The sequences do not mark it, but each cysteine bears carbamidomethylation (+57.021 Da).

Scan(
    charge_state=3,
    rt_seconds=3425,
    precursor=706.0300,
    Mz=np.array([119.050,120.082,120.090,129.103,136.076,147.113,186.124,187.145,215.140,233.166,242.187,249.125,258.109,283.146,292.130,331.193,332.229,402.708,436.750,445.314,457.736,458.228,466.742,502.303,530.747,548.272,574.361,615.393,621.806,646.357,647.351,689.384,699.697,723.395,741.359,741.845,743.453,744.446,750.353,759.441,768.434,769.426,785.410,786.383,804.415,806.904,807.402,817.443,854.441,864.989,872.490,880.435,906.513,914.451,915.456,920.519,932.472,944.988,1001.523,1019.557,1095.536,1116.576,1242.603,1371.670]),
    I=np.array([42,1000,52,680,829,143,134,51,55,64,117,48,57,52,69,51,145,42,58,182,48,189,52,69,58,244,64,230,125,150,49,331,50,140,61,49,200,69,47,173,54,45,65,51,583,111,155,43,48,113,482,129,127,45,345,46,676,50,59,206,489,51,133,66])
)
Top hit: VKKFLQEFYQDDELGKK at M+1 - fairly high
Monoisotopic mass: 2114.1048 Da | Matched intensity: 69% | Protein: DNA replication licensing factor MCM7 (MCM7, P33993) | Position in protein: 13-29 | Order not fixed by the main ion series: V1-K3, Q6-E7, G15-K16
What each peak is:
* 120.082 = immonium F
* 129.103 = y1-H2O
* 136.076 = immonium Y
* 147.113 = y1
* 186.124 = internal GK
* 258.109 = internal QE
* 292.130 = internal YQ
* 332.229 = y3
* 402.708 = y7²⁺
* 445.314 = y4
* 457.736 = y8-H2O²⁺
* 458.228 = y8-NH3²⁺
* 466.742 = y8²⁺
* 548.272 = y9²⁺
* 574.361 = y5
* 621.806 = y10²⁺
* 647.351 = b10-H2O²⁺
* 689.384 = y6
* 741.359 = y12-H2O²⁺
* 741.845 = y12-NH3²⁺
* 750.353 = y12²⁺
* 804.415 = y7
* 806.904 = y13²⁺
* 807.402 = y13²⁺ M+1
* 880.435 = y14²⁺
* 914.451 = y8-H2O
* 915.456 = y8-NH3
* 932.472 = y8
* 1095.536 = y9
* 1242.603 = y10

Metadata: Sample: Homo sapiens. Protein cleavage by trypsin. The data were collected using HCD fragmentation.